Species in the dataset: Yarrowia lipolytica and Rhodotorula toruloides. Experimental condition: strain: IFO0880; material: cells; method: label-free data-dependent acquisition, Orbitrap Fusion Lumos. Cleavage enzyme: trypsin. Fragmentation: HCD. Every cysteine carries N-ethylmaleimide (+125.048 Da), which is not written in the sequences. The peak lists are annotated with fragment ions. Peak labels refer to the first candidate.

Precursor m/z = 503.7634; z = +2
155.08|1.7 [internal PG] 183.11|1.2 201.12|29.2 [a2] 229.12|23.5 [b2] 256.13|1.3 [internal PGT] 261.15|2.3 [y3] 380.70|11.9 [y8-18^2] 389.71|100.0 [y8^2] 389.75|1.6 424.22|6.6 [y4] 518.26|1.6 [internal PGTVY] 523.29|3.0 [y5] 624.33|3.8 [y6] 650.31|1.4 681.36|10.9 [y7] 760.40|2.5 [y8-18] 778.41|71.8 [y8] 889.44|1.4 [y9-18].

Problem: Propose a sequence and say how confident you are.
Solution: VEPGTVYGGK
Confidence in the match: 99%

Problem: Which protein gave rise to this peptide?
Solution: Putative permease (AAT19DRAFT_9322, A0A2T0A1W6, Rhodotorula toruloides), residues 18 to 27.